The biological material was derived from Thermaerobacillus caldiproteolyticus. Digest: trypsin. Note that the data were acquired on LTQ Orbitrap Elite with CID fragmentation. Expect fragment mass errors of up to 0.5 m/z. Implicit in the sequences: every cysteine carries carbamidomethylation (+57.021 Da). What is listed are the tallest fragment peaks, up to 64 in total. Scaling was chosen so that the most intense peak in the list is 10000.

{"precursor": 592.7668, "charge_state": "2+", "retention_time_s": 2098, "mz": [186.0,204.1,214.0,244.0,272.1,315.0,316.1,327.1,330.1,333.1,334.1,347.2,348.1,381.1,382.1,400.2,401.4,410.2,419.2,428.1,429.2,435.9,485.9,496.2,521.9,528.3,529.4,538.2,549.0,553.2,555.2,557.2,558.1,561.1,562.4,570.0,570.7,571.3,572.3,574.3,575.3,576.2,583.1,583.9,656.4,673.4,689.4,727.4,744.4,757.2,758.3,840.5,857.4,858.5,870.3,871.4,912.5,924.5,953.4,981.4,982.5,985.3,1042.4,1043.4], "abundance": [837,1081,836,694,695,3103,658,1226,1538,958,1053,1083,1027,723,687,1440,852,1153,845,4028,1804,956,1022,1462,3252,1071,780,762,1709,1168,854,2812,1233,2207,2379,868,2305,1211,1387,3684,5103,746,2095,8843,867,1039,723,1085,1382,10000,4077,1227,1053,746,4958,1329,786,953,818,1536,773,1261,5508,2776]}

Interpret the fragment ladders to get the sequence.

Charge 2+ and m/z 592.7668 put the neutral mass of the precursor at 1183.519 Da.

y ladder from the C-terminus, baseline water + proton = 19.018:
y2 204.1: +185.1 = possibly A + N, or G + K/Q (order not shown)
y3 333.1: +129.0 = E
y4 496.2: +163.1 = Y
y6 757.2: +261.0 = possibly C(+57.02) + T, or F + N, or M(+15.99) + N (order not shown)
y7 870.3: +113.1 = L/I
y8 985.3: +115.0 = D
y9 1042.4: +57.1 = G
Final y -> MH+: 142.1 = tentatively A + A

b ions in order from the N-terminus, measured from a proton (1.007):
b? 315.0: +314.0 = possibly K/Q + W (order not shown)
b? 428.1: +113.1 = L/I
b? 689.4: +261.3 = possibly C(+57.02) + T, or F + N, or M(+15.99) + N (order not shown)
b? 981.4: +292.0 = possibly E + Y (order not shown)
The whole peptide (MH+ - H2O) lies 185.1 above the last b ion, matching possibly A + N, or G + K/Q (order not shown)

Reading, N- to C-terminus: {142.1}GDL{261.3}YE{185.1} (unresolved stretches are given as masses). L stands for leucine or isoleucine, which have the same mass.

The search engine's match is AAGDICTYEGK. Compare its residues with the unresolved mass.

142.1 = AA (calculated 142.074)
261.3 = C[Carbamidomethyl]T (calculated 261.078)
185.1 = GK (calculated 185.116)
Its calculated mass is 1183.518 Da, and the precursor gives 1183.519.

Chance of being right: 99%
Fragment ions: 204.1 -> y2, 333.1 -> y3, 496.2 -> y4, 757.2 -> y6, 870.3 -> y7, 435.9 -> y7 2+, 985.3 -> y8, 1042.4 -> y9, 521.9 -> y9 2+, 557.2 -> y10 2+, 315.0 -> b4, 428.1 -> b5, 689.4 -> b7, 981.4 -> b9, 186.0 -> y2-H2O, 410.2 -> b5-H2O, 400.2 -> a5, 583.9 -> p-H2O 2+, 758.3 -> y6 13C, 871.4 -> y7 13C, 982.5 -> b9 13C, 1043.4 -> y9 13C